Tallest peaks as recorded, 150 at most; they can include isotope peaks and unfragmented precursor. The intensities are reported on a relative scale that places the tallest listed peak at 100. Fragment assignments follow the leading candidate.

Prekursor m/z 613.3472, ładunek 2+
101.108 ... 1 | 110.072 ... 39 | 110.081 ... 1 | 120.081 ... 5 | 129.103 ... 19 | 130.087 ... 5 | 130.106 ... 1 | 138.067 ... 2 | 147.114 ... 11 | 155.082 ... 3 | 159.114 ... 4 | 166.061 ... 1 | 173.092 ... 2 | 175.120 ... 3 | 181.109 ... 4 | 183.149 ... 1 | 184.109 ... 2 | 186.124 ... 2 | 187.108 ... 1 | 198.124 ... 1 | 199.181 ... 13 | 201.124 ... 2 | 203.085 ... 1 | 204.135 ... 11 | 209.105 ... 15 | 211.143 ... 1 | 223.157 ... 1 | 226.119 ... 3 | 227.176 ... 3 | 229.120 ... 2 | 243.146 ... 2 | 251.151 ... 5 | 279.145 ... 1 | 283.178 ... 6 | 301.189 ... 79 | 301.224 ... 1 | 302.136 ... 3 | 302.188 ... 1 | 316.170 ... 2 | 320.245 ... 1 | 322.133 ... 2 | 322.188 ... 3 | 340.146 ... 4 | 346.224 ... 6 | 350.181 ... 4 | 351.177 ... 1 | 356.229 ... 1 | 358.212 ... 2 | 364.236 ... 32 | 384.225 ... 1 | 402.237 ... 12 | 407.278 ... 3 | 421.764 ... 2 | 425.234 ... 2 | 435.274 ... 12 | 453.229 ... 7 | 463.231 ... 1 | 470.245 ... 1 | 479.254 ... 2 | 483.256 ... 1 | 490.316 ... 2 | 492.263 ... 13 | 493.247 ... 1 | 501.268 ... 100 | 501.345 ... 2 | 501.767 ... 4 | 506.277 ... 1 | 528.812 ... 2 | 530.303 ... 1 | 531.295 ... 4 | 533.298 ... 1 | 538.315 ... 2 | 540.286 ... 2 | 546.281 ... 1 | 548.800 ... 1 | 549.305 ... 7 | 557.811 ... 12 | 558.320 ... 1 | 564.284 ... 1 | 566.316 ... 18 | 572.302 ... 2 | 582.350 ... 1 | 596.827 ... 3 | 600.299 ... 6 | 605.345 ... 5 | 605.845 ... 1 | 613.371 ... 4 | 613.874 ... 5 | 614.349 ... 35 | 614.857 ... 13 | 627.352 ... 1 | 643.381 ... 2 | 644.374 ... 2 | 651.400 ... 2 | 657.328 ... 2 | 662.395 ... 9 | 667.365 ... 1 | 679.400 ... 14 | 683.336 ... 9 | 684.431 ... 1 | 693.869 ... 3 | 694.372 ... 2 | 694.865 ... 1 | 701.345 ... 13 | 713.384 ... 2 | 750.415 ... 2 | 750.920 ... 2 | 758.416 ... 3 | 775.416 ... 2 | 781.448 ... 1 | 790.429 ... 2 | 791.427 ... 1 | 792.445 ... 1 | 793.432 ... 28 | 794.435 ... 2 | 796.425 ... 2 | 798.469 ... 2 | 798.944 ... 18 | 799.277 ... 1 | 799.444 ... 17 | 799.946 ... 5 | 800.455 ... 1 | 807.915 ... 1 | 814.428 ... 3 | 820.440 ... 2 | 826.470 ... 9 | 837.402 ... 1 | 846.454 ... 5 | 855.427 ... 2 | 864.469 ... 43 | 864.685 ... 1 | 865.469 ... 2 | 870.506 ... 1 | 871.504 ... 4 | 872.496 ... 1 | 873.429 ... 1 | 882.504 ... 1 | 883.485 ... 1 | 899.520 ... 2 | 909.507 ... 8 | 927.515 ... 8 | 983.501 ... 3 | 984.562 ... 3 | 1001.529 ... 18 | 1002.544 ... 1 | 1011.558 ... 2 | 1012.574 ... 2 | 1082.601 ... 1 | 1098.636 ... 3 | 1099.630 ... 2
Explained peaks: no ion series assigned
ID: no peptide assigned
Precursor neutral mass: 1224.680 Da

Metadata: Biological source: Acididesulfobacillus acetoxydans. Proteins were cut into peptides with trypsin. MS/MS on Orbitrap Exploris 480, fragmentation by HCD.